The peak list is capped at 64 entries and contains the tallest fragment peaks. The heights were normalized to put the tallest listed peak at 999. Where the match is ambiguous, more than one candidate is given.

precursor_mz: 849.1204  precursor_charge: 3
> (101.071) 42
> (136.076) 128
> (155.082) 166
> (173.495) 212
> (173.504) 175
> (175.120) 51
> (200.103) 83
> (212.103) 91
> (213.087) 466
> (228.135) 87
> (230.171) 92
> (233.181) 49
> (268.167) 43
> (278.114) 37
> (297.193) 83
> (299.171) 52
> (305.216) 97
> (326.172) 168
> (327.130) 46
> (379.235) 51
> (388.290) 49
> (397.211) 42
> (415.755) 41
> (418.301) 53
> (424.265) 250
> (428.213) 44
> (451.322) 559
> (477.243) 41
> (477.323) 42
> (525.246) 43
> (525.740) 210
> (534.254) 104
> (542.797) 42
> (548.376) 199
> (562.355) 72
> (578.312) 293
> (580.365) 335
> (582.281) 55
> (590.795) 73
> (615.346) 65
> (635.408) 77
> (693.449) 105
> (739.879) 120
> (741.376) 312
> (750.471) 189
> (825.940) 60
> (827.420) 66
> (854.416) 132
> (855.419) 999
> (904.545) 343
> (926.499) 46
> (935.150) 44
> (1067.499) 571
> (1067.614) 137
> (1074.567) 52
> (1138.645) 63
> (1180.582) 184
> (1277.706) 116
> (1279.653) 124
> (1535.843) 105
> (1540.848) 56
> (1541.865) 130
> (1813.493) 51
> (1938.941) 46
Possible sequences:
1. [TMTpro]-TGDYNPDLVQAYGPGLEK[TMTpro] (prob. 99%)
Formula: C102[13C]14H179N23[15N]4O36
Theoretical neutral mass: 2544.3357 Da
Precursor mass error: +1.4 ppm
Protein match: Filamin-B (Flnb, Q80X90)
Residues: 640-657
Taxon: Mus musculus
Peptide ends: one end was not made by the enzyme
Order taken from the database: T1-D3, P6-D7
Interpreted peaks: [(101.071, "imm(Q)"), (136.076, "imm(Y)"), (155.082, "int GP"), (200.103, "int QA"), (212.103, "int NP"), (213.087, "int PD"), (228.135, "int VQ"), (268.167, "int PGL"), (278.114, "int YN"), (299.171, "int VQA"), (305.216, "whole tag"), (326.172, "int PDL"), (327.130, "int NPD"), (397.211, "int PGLE"), (415.755, "y5-NH3²⁺"), (424.265, "y5²⁺"), (451.322, "y1"), (562.355, "y2-H2O"), (578.312, "b3"), (580.365, "y2"), (693.449, "y3"), (741.376, "b4"), (750.471, "y4"), (827.420, "a5"), (855.419, "b5"), (904.545, "y6"), (1067.499, "b7"), (1067.614, "y7"), (1138.645, "y8"), (1180.582, "b8"), (1279.653, "b9")]

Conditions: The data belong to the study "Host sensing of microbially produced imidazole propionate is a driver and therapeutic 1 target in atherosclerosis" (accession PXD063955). Source species: Mus musculus. Digestion was done with trypsin. Instrument: Orbitrap Fusion, HCD.